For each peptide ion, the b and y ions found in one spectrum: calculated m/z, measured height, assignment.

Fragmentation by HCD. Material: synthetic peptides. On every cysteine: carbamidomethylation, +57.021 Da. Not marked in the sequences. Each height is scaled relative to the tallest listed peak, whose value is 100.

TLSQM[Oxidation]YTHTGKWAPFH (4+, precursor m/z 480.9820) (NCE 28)
156.077 (100)(y1) 200.603 (3)(y3^2) 215.139 (50)(b2) 303.145 (10)(y2) 400.198 (62)(y3)
471.235 (24)(y4) 472.243 (25)(y8^2) 497.899 (5)(y12^3) 540.261 (5)(b14^3) 540.586 (3)(y13^3)
540.772 (18)(y9^2) 569.596 (41)(y14^3) 589.284 (4)(b15^3) 591.296 (14)(y10^2) 607.291 (8)(y15^3)
657.314 (12)(y5) 672.828 (22)(y11^2) 746.346 (73)(y12^2) 842.431 (8)(y7) 853.891 (5)(y14^2)
943.478 (9)(y8)

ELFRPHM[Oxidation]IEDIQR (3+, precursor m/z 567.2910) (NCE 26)
175.119 (7)(y1) 243.134 (13)(b2) 303.178 (3)(y2) 390.711 (15)(b6^2) 416.262 (15)(y3)
460.729 (13)(y7^2) 464.229 (34)(b7^2) 520.771 (11)(b8^2) 529.258 (2)(y8^2) 531.289 (16)(y4)
577.785 (16)(y9^2) 585.292 (9)(b9^2) 642.806 (13)(b10^2) 655.835 (13)(y10^2) 660.331 (32)(y5)
699.348 (2)(b11^2) 729.370 (100)(y11^2) 763.377 (2)(b12^2) 773.415 (32)(y6) 780.415 (13)(b6)
785.912 (7)(y12^2) 920.451 (8)(y7) 927.451 (2)(b7)

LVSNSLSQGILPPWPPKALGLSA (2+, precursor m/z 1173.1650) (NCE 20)
177.087 (1)(y2) 213.160 (1)(b2) 300.192 (1)(b3) 347.193 (1)(y4) 414.235 (1)(b4)
460.277 (3)(y5) 501.267 (2)(b5) 531.314 (2)(y6) 614.351 (5)(b6) 659.409 (1)(y7)
701.383 (2)(b7) 756.461 (2)(y8) 829.441 (5)(b8) 853.514 (84)(y9) 866.493 (1)(y17^2)
886.463 (4)(b9) 923.035 (1)(y18^2) 943.530 (2)(b18^2) 966.551 (1)(y19^2) 999.547 (20)(b10)
1000.072 (10)(b19^2) 1023.573 (2)(y20^2) 1028.583 (4)(b20^2) 1039.594 (1)(y10) 1067.089 (7)(y21^2)
1085.125 (15)(b21^2) 1112.631 (68)(b11) 1116.623 (1)(y22^2) 1128.641 (7)(b22^2) 1136.646 (4)(y11)
1209.684 (2)(b12) 1233.699 (100)(y12) 1306.737 (1)(b13) 1346.783 (14)(y13) 1459.867 (1)(y14)
1492.816 (24)(b14) 1516.889 (5)(y15) 1589.869 (1)(b15) 1644.947 (2)(y16) 1731.979 (4)(y17)
1845.063 (1)(y18) 1886.053 (1)(b18) 1932.095 (1)(y19)

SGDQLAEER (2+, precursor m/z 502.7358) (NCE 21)
145.061 (7)(b2) 175.119 (5)(y1) 260.088 (19)(b3) 304.162 (15)(y2) 373.196 (7)(y6^2)
388.146 (24)(b4) 430.709 (13)(y7^2) 433.204 (27)(y3) 459.220 (4)(y8^2) 501.230 (27)(b5)
504.241 (100)(y4) 572.267 (8)(b6) 617.325 (50)(y5) 701.310 (3)(b7) 745.384 (14)(y6)
830.353 (2)(b8) 860.411 (9)(y7) 917.432 (2)(y8)

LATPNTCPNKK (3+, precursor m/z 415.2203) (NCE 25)
147.113 (4)(y1) 185.128 (22)(b2) 243.655 (1)(y4^2) 275.208 (2)(y2) 286.176 (4)(b3)
323.671 (1)(y5^2) 374.195 (1)(y6^2) 389.251 (1)(y3) 431.216 (6)(y7^2) 479.742 (100)(y8^2)
486.303 (18)(y4) 497.272 (1)(b5) 530.266 (68)(y9^2) 549.274 (1)(b10^2) 565.785 (23)(y10^2)
598.320 (1)(b6) 646.334 (4)(y5) 747.382 (6)(y6) 758.350 (1)(b7) 861.425 (6)(y7)
958.477 (7)(y8)

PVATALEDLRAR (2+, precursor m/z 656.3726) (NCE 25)
175.119 (28)(y1) 197.128 (18)(b2) 246.156 (8)(y2) 268.166 (16)(b3) 369.213 (8)(b4)
440.250 (13)(b5) 472.270 (4)(y8^2) 515.341 (100)(y4) 522.793 (8)(y9^2) 553.334 (15)(b6)
558.312 (19)(y10^2) 607.846 (11)(y11^2) 630.368 (27)(y5) 682.377 (12)(b7) 759.411 (11)(y6)
797.404 (60)(b8) 872.495 (9)(y7) 943.532 (7)(y8) 1044.580 (11)(y9) 1066.589 (5)(b10)
1115.617 (12)(y10) 1137.626 (18)(b11)

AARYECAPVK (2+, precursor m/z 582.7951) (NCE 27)
143.081 (2)(b2) 147.113 (45)(y1) 246.181 (2)(y2) 299.183 (4)(b3) 343.234 (42)(y3)
376.163 (6)(b6^2) 411.682 (28)(b7^2) 414.271 (7)(y4) 460.208 (30)(b8^2) 509.742 (5)(b9^2)
511.758 (2)(y8^2) 574.302 (28)(y5) 591.289 (11)(b5) 703.344 (2)(y6) 751.319 (9)(b6)
822.356 (100)(b7) 866.408 (9)(y7) 1018.477 (67)(b9)

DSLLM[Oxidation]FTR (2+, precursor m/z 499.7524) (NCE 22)
175.119 (8)(y1) 203.066 (18)(b2) 276.167 (11)(y2) 285.639 (1)(y4^2) 316.150 (38)(b3)
342.181 (20)(y5^2) 398.723 (56)(y6^2) 423.235 (31)(y3) 429.234 (15)(b4) 442.239 (7)(y7^2)
570.270 (91)(y4) 576.270 (7)(b5) 683.354 (100)(y5) 723.338 (2)(b6) 796.439 (24)(y6)
824.386 (2)(b7) 883.471 (1)(y7)